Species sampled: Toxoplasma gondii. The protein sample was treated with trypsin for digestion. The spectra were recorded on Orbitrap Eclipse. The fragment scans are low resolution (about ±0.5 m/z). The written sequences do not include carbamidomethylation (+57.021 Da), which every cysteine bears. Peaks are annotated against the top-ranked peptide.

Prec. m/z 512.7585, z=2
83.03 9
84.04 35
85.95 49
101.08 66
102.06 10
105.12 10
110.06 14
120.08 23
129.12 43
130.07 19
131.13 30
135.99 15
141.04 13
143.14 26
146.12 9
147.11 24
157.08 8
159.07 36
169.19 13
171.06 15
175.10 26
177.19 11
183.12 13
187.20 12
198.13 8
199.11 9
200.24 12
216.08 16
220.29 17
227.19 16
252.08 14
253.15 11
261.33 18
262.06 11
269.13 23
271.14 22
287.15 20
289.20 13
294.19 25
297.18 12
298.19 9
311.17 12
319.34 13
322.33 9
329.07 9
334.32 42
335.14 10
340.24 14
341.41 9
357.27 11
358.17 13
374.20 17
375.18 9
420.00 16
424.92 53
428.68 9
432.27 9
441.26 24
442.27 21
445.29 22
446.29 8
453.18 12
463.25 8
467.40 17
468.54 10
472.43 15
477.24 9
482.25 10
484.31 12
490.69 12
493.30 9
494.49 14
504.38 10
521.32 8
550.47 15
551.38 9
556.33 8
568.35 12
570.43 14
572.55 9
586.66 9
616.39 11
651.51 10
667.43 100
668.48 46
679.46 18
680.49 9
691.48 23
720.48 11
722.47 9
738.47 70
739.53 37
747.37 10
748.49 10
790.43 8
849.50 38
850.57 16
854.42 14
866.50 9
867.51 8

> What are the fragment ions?
y1 at 147.11 | y2 at 294.19 | y3 at 441.26 | y5 at 667.43 | y5^2 at 334.32 | y6 at 738.47 | y7 at 866.50 | b2 at 159.07 | b3 at 287.15 | b4 at 358.17 | y1-H2O at 129.12 | b2-H2O at 141.04 | b3-H2O at 269.13 | a2 at 131.13 | Imm-F at 120.08 | y5 13C at 668.48 | y6 13C at 739.53

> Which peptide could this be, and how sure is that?
ASQAPEFFK - 99%

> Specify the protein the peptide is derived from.
Phosphatidyl serine synthase (TGME49_261480, S8F7P5), residues 339 to 347.